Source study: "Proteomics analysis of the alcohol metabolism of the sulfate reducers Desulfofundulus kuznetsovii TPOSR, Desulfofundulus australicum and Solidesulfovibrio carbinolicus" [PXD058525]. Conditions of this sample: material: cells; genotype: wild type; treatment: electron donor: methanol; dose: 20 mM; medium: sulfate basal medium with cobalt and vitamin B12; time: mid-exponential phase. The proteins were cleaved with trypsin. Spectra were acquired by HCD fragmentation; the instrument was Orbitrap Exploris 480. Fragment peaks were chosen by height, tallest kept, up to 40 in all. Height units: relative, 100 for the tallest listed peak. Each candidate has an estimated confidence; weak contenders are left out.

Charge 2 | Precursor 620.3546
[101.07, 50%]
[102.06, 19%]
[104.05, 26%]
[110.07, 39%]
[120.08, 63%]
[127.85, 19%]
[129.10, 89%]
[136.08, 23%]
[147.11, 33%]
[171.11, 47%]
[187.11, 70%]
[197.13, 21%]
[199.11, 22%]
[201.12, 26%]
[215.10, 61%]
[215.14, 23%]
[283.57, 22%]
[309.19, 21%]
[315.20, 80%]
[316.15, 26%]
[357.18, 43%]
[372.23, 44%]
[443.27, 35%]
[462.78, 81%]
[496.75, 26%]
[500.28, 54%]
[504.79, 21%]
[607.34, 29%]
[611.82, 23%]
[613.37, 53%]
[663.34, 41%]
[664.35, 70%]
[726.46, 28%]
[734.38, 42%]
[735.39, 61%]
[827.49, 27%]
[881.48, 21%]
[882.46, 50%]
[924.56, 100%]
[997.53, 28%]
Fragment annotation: 147.11 (y1 +K), 315.20 (y3 +PA), 443.27 (y4 +Q), 500.28 (y5 +G), 613.37 (y6 +I), 726.46 (y7 +I), 924.56 (y9 +PT), 462.78 (y9^2+), 215.10 (b2 +DV), 316.15 (b3 +T), 129.10 (y1-H2O), 201.12 (y2-NH3), 504.79 (y10-NH3^2+), 187.11 (a2), 171.11 (IG internal), 197.13 (TI-H2O internal), 199.11 (TP internal), 215.14 (TI internal), 101.07 (Q immonium)
Peptide matches:
#1 DVTPTIIGQPAK 99%
Mods: none
Elemental formula: C55H94N14O18
Calculated mass: 1238.6871 Da
Mass error: +6.1 ppm
Intensity explained: 56%
Backbone bonds with an ion: 8 of 11
Observed mass: 1238.695 Da
Order not shown by the fragments: D1-V2, P4-T5, P10-A11